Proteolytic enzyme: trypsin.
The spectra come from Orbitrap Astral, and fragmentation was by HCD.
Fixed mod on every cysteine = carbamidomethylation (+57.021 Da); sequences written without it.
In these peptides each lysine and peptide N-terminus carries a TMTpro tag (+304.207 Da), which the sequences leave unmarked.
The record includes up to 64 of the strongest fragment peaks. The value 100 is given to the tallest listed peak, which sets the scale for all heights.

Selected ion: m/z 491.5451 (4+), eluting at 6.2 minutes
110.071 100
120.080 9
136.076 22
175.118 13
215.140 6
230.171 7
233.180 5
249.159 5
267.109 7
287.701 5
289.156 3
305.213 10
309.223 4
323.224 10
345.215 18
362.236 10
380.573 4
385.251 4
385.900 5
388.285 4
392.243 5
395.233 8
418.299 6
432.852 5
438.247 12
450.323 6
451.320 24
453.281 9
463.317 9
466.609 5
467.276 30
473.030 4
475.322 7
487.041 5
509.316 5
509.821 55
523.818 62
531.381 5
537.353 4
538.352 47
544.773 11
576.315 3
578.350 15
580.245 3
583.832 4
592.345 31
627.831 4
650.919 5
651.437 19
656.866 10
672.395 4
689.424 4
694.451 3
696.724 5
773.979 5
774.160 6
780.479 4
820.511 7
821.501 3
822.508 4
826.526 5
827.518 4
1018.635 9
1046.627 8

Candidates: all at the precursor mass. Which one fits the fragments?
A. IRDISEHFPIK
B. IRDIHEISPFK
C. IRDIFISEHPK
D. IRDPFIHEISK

Select D (IRDPFIHEISK). b and y ions that find a matching peak: 5 for A, 5 for B, 5 for C and 15 for D.

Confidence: near certain
Assignments: 451.320 y1, 538.352 y2, 651.437 y3, 780.479 y4, 418.299 b1, 287.701 b2^2, 689.424 b3, 345.215 b3^2, 467.276 b5^2, 1046.627 b6, 523.818 b6^2, 592.345 b7^2, 395.233 b7^3, 656.866 b8^2, 438.247 b8^3, 672.395 b3-NH3, 583.832 b7-NH3^2, 1018.635 a6, 487.041 precursor-H2O^4, 267.109 int HE, 110.071 immonium H, 120.080 immonium F, 305.213 tag ion